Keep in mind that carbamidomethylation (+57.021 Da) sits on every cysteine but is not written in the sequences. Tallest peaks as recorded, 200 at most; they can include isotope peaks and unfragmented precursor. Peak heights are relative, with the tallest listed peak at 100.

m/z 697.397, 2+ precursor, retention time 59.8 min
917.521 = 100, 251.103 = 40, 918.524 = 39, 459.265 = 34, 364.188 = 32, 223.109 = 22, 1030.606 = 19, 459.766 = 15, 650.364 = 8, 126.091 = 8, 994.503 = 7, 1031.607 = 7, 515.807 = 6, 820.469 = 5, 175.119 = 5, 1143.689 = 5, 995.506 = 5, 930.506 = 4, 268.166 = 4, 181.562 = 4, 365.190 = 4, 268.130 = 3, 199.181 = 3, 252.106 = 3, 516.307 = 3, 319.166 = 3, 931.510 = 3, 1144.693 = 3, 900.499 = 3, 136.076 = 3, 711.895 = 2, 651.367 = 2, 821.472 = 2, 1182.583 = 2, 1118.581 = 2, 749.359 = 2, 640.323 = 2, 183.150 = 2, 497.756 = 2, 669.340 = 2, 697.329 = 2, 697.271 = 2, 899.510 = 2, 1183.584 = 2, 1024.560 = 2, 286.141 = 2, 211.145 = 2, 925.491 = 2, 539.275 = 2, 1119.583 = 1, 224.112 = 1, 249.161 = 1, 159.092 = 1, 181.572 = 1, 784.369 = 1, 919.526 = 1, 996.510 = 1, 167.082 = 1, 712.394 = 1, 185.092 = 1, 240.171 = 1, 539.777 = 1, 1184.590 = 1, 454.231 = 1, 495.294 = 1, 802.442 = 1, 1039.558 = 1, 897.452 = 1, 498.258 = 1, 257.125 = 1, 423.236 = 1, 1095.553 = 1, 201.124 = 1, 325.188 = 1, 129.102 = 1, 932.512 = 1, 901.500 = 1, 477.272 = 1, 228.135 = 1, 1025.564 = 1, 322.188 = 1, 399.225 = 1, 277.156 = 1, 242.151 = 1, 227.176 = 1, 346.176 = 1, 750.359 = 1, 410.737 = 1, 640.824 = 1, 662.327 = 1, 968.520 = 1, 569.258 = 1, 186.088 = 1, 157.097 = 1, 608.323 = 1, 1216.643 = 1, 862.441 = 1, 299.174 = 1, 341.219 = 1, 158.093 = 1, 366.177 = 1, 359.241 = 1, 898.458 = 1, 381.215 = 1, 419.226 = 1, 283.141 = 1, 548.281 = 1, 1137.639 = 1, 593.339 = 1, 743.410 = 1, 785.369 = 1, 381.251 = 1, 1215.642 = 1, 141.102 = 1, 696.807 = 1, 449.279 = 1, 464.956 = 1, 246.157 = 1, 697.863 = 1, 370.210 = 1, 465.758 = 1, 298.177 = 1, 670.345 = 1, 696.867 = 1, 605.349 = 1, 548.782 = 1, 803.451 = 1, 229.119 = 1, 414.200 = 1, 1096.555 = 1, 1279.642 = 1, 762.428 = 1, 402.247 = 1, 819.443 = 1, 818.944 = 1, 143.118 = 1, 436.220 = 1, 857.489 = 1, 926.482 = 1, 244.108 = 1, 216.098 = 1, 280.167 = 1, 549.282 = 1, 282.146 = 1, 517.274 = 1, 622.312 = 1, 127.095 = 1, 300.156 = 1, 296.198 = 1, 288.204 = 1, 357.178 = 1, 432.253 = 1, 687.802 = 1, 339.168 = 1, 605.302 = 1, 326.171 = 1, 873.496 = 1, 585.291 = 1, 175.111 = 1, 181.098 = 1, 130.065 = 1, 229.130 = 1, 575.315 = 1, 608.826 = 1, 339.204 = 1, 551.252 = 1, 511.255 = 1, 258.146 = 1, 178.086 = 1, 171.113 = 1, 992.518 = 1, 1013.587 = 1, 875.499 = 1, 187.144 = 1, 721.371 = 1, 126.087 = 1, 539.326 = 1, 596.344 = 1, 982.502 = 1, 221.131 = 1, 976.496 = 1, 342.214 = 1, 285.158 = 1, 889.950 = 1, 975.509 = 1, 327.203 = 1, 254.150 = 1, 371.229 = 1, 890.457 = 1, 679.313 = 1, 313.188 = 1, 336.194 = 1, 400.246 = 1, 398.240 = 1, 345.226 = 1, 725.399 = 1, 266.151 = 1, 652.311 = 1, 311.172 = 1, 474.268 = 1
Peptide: SYLLPK(ac)GK(ac)TFR
Probability correct: 90%
Next best: n/a
Modifications: acetylation on K6 and acetylation on K8
Molecular formula: C66H104N16O17
Cleavages seen: 9 of 10
Order taken from the database: S1-Y2
Fragment assignments: imm. K(ac)-NH3 = 126.091, imm. K(ac)-NH3 isotope = 127.095, imm. Y = 136.076, imm. K(ac) = 143.118, y1-NH3 = 158.093, y1 = 175.119, internal LP-CO = 183.150, internal LL-CO = 199.181, internal LP = 211.145, a2 = 223.109, a2 isotope = 224.112, internal LL = 227.176, internal K(ac)G = 228.135, internal PK(ac)-CO = 240.171, internal YL-CO = 249.161, b2 = 251.103, b2 isotope = 252.106, internal PK(ac) = 268.166, internal YL = 277.156, y2 = 322.188, internal PK(ac)G = 325.188, a3 = 336.194, b3-H2O = 346.176, b3 = 364.188, b3 isotope = 365.190, internal LPK(ac) = 381.251, internal K(ac)GK(ac) = 398.240, y6++ = 410.737, y3 = 423.236, a4 = 449.279, y7++ = 459.265, y7++ isotope = 459.766, b4 = 477.272, internal PK(ac)GK(ac) = 495.294, y8++ = 515.807, y8++ isotope = 516.307, y4 = 593.339, internal PK(ac)GK(ac)T = 596.344, y5 = 650.364, y5 isotope = 651.367, internal PK(ac)GK(ac)TF = 743.410, y6 = 820.469, y6 isotope = 821.472, y7-H2O = 899.510, y7-NH3 = 900.499, y7-NH3 isotope = 901.500, y7 = 917.521, y7 isotope = 918.524, y7 2nd isotope = 919.526, y8-NH3 = 1013.587, y8 = 1030.606, y8 isotope = 1031.607, y9 = 1143.689, y9 isotope = 1144.693

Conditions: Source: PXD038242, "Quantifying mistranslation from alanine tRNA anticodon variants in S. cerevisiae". The origin of the sample is Saccharomyces cerevisiae. Experimental condition: material: cells; medium: medium lacking leucine and uracil. Proteolytic enzyme: trypsin. For these measurements the instrument was Orbitrap Eclipse and fragmentation was done by HCD.